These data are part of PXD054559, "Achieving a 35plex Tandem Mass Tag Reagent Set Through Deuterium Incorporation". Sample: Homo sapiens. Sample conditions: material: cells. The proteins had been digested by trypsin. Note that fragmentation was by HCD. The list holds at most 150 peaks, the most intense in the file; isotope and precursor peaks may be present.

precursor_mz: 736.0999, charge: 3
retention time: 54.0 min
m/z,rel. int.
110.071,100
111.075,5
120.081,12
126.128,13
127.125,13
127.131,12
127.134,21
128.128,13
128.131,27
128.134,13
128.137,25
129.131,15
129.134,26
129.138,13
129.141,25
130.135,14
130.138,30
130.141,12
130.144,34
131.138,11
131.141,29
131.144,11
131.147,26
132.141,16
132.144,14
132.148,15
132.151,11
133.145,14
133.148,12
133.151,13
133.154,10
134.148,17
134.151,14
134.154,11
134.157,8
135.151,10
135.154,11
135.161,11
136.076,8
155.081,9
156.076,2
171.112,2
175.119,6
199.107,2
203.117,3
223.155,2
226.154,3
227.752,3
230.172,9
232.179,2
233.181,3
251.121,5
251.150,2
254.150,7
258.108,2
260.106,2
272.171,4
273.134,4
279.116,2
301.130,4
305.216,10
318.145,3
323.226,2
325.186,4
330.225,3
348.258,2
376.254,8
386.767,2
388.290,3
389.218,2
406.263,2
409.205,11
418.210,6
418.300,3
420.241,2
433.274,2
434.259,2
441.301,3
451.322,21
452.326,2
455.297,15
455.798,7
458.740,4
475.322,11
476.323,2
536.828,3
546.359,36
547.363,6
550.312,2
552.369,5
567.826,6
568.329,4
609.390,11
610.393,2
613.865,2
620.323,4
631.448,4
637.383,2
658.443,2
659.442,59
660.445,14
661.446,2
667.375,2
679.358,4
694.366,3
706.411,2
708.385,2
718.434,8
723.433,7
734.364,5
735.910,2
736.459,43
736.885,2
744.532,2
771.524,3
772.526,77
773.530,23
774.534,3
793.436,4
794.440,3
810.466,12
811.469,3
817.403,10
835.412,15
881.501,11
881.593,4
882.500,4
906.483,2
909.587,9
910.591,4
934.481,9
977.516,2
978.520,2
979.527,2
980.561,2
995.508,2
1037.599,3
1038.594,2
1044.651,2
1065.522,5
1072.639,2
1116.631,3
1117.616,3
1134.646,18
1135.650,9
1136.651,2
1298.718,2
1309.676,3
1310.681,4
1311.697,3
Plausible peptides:
1) [TMTpro]-AVAILHYPGVASNGTK[TMTpro], probability 99%
Error: +0.5 ppm; Share of listed intensity explained: 82%; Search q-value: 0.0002; Protein: Cbp/p300-interacting transactivator 1 (CITED1, Q99966); Residues: 41-56; Taxon: Homo sapiens; Precursor neutral mass: 2205.278 Da; Order not shown by the fragments: none
Fragment assignments:
110.071 immonium H
111.075 immonium H 13C
126.128 reporter ion
127.125 reporter ion
127.131 reporter ion
127.134 reporter ion
128.128 reporter ion
128.131 reporter ion
128.134 reporter ion
128.137 reporter ion
129.131 reporter ion
129.134 reporter ion
129.138 reporter ion
129.141 reporter ion
130.135 reporter ion
130.138 reporter ion
130.141 reporter ion
130.144 reporter ion
131.138 reporter ion
131.141 reporter ion
131.144 reporter ion
131.147 reporter ion
132.141 reporter ion
132.144 reporter ion
132.148 reporter ion
132.151 reporter ion
133.145 reporter ion
133.148 reporter ion
133.151 reporter ion
133.154 reporter ion
134.148 reporter ion
134.151 reporter ion
134.154 reporter ion
134.157 reporter ion
135.151 reporter ion
135.154 reporter ion
135.161 reporter ion
136.076 immonium Y
155.081 int PG
171.112 int VA
223.155 int LH-CO
251.150 int LH
254.150 int PGV
273.134 int HY-CO
301.130 int HY
305.216 tag ion
318.145 int YPG
325.186 int PGVA
348.258 a1
376.254 b1
451.322 y1
452.326 y1 13C
455.297 b6++
455.798 b6++ 13C
475.322 b2
476.323 b2 13C
536.828 b7++
546.359 b3
547.363 b3 13C
552.369 y2
567.826 y9++
568.329 y9++ 13C
609.390 y3
610.393 y3 13C
613.865 b9++
631.448 a4
659.442 b4
660.445 b4 13C
661.446 b4 13C2
706.411 y4-NH3
723.433 y4
744.532 a5
772.526 b5
773.530 b5 13C
774.534 b5 13C2
793.436 y5-NH3
794.440 y5-NH3 13C
810.466 y5
811.469 y5 13C
881.501 y6
881.593 a6
882.500 y6 13C
909.587 b6
910.591 b6 13C
1037.599 y8
1038.594 y8 13C
1116.631 y9-H2O
1117.616 y9-NH3
1134.646 y9
1135.650 y9 13C
1136.651 y9 13C2